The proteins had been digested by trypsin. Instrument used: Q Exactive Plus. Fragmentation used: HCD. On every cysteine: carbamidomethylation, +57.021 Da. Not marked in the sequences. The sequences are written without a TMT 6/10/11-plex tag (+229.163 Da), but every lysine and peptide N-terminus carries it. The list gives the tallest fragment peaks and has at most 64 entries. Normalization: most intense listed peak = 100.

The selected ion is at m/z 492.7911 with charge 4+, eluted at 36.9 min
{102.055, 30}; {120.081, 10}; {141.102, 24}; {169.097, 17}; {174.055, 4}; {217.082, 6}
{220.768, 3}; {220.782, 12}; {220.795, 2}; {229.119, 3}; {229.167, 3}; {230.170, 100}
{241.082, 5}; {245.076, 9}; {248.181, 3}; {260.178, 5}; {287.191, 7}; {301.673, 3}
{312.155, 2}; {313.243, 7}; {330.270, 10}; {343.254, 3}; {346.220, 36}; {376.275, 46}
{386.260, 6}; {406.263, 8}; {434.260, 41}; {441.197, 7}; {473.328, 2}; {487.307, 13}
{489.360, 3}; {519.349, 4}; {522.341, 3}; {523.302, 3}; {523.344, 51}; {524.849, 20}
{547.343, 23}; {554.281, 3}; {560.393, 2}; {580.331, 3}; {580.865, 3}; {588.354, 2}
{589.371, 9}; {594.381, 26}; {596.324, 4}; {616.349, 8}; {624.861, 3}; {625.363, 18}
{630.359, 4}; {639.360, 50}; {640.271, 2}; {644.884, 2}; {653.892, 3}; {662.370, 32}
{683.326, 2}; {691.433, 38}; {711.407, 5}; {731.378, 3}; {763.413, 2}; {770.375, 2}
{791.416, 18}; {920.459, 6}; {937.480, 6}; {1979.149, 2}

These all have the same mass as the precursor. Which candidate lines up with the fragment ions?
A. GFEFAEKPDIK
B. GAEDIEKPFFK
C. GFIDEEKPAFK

Candidate C, GFIDEEKPAFK. Matching the b and y ions to the spectrum gives 5 for A, 3 for B and 16 for C.

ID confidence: confident
Fragment assignments: 230.170 (cleaved tag), 523.344 (y2+), 639.360 (b7++), 376.275 (y1+), 434.260 (b2+), 691.433 (y4+), 346.220 (y4++), 662.370 (b4+), 102.055 (imm E), 594.381 (y3+), 141.102 (PA-CO internal), 547.343 (b3+), 524.849 (y5++), 791.416 (b5+), 169.097 (PA internal), 487.307 (EK internal), 120.081 (imm F), 245.076 (DE internal), 589.371 (y6++), 406.263 (a2+), 616.349 (EEK internal), 287.191 (b1+), 920.459 (b6+), 217.082 (DE-CO internal), 711.407 (y8++), 519.349 (a3+), 630.359 (b7-H2O++), 731.378 (DEEK internal), 653.892 (y7++), 229.119 (ID internal), 644.884 (y7-H2O++), 763.413 (a5+)